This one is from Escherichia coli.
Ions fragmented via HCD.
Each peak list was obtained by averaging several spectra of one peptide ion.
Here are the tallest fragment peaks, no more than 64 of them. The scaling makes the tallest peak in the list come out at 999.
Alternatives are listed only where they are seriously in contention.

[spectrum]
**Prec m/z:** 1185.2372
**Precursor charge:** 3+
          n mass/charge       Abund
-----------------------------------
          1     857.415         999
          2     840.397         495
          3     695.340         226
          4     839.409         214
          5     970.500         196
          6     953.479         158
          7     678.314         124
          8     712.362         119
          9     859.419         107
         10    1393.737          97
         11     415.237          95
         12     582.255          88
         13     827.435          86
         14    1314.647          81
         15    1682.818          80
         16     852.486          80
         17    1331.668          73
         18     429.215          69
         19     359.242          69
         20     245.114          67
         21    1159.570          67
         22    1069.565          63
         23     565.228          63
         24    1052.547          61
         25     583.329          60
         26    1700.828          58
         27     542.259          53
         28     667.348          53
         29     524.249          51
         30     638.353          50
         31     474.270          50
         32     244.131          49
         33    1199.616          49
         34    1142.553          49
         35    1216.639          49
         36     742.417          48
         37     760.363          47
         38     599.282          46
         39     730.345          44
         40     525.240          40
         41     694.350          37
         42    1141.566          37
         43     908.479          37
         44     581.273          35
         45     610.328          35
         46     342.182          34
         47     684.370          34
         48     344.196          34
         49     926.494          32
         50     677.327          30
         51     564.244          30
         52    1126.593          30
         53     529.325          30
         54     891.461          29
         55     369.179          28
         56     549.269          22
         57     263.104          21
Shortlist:
1. E[Glu->pyro-Glu]AN[Deamidated]NLGIPVFAIVDTN[Deamidated]SDPDGVDFVIPGNDDAIR (confidence 0.50)
2. E[Glu->pyro-Glu]ANN[Deamidated]LGIPVFAIVDTN[Deamidated]SDPDGVDFVIPGNDDAIR (confidence 0.40)
Marked peaks under the best match: 857.415 (y8), 840.397 (y8-NH3), 695.340 (b7), 839.409 (y8-H2O), 970.500 (y9), 953.479 (y9-NH3), 678.314 (b7-NH3), 415.237 (internal-PVFA), 582.255 (b6), 1314.647 (y12-NH3), 1682.818 (y16-NH3), 1331.668 (y12), 429.215 (y8^2+), 359.242 (y3), 1069.565 (y10), 565.228 (b6-NH3), 1052.547 (y10-NH3), 667.348 (a7), 474.270 (y4), 1199.616 (y11-NH3), 1216.639 (y11), 760.363 (y7), 344.196 (internal-PVF), 677.327 (b7-H2O), 564.244 (b6-H2O), 891.461 (b9), 369.179 (internal-PDGV), 263.104 (internal-DF)